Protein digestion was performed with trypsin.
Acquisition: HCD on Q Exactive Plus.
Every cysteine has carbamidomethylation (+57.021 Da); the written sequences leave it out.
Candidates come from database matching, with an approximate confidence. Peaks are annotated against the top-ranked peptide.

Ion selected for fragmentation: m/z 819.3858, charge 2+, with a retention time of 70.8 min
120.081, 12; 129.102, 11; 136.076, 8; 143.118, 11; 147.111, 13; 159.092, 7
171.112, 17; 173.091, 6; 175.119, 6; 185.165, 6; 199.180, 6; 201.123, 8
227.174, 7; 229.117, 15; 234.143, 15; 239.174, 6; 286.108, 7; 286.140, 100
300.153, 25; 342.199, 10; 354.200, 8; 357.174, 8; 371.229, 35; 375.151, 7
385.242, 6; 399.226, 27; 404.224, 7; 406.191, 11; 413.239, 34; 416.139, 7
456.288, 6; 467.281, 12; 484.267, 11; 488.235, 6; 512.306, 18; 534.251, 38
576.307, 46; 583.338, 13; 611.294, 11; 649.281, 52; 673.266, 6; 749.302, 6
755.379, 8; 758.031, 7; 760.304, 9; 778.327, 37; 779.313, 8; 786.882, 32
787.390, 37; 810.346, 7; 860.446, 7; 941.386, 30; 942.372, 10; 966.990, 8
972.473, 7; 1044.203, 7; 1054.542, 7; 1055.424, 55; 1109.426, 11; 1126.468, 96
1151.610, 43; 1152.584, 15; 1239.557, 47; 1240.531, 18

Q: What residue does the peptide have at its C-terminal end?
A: Residue: lysine (K).

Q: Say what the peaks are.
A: 147.111 -> y1 +K; 234.143 -> y2 +S; 406.191 -> y4 +GD; 534.251 -> y6 +GA; 649.281 -> y7 +N[Deamidated]; 778.327 -> y8 +E; 941.386 -> y9 +Y; 1055.424 -> y10 +N; 1126.468 -> y11 +A; 1239.557 -> y12 +L; 171.112 -> b2 +VA; 286.140 -> b3 +D; 399.226 -> b4 +L; 512.306 -> b5 +L; 583.338 -> b6 +A; 860.446 -> b8 +NY; 129.102 -> y1-H2O; 760.304 -> y8-H2O; 1109.426 -> y11-NH3; 972.473 -> b9-NH3; 143.118 -> a2; 371.229 -> a4; 199.180 -> int(LL-CO); 201.123 -> int(DL-CO); 227.174 -> int(LL); 229.117 -> int(DL); 300.153 -> int(ADL); 342.199 -> int(DLL); 413.239 -> int(ADLL); 136.076 -> Imm-Y

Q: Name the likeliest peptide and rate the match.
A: VADLLANYEN[Deamidated]GAGDSK - 0.99

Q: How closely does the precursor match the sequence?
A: The deviation from the calculated m/z of 819.3863 is -0.6 ppm.

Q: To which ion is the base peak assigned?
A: At m/z 286.140: b3, corresponding to the first 3 residues (VAD), charge 1+.